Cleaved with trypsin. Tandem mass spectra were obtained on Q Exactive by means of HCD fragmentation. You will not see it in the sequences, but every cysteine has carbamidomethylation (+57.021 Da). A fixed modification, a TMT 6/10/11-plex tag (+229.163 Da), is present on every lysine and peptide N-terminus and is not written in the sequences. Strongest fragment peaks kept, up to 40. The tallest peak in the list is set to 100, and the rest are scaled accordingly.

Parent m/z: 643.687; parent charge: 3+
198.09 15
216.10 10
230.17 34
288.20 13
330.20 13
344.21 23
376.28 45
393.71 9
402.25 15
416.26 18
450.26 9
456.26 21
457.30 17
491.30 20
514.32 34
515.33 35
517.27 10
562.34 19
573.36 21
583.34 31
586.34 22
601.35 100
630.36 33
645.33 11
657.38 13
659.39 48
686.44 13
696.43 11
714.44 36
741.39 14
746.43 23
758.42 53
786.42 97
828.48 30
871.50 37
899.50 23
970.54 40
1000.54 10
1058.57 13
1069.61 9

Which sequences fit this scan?
NLGSINTELQDVQRI
Probability correct: 90%

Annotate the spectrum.
- internal NT-H2O, 198.09
- internal NT, 216.10
- whole tag, 230.17
- y2, 288.20
- b1, 344.21
- y3, 416.26
- b2, 457.30
- b3, 514.32
- y4, 515.33
- a4, 573.36
- b4-H2O, 583.34
- b4, 601.35
- y5, 630.36
- a5, 686.44
- b5-H2O, 696.43
- b5, 714.44
- y6-NH3, 741.39
- y6, 758.42
- b6, 828.48
- y7, 871.50
- y8, 1000.54
- b8, 1058.57

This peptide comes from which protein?
Vesicle-trafficking protein SEC22b (SEC22B, O75396), residues 134 to 148.

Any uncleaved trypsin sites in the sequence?
Missed cleavages: 1; C-terminal to R14.

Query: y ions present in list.
y2, y3, y4, y5, y6, y7 and y8.

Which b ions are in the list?
b1, b2, b3, b4, b5, b6 and b8.